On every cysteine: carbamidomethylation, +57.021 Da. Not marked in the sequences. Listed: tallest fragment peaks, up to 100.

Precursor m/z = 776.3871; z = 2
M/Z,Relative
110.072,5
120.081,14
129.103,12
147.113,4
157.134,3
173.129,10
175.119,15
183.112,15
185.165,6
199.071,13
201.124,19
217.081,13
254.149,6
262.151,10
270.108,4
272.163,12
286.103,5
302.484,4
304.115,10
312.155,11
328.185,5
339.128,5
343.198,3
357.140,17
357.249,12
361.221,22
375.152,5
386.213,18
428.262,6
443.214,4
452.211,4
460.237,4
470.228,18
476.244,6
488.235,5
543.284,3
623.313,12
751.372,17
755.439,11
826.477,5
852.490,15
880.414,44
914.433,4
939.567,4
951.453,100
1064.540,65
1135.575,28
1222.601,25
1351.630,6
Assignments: 175.119 [y1+ +R], 262.151 [y2+ +S], 361.221 [y3+ +V], 476.244 [y4+ +D], 623.313 [y5+ +F], 751.372 [y6+ +Q], 880.414 [y7+ +E], 951.453 [y8+ +A], 1064.540 [y9+ +L], 1135.575 [y10+ +A], 1222.601 [y11+ +S], 1351.630 [y12+ +E], 201.124 [b2+ +LS], 488.235 [b5+ +ESA], 183.112 [b2-H2O+], 312.155 [b3-H2O+], 470.228 [b5-H2O+], 173.129 [a2+], 460.237 [a5+], 199.071 [int. SE-H2O], 217.081 [int. SE], 254.149 [int. SAL-H2O], 272.163 [int. SAL], 286.103 [int. SES-H2O], 304.115 [int. SES], 343.198 [int. SALA], 375.152 [int. SESA], 120.081 [imm. F]
Peptide call: LSESALAEQFDVSR
Match confidence: 0.99
Modifications: none | Calculated mass: 1550.7577 Da | Mass error: +1.3 ppm | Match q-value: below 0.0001 | Stretches of unproven order: L1-S2
Apparently also in the isolation window: HTQLQENFGANM(ox)LAIVDGVPR/3 at m/z 776.06, with 428.262 [y4+], 543.284 [y5+], 755.439 [y7+], 826.477 [y8+], 939.567 [y9+]

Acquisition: Species sampled: Microbacterium sp. The protease here was trypsin. Measured on Q Exactive HF.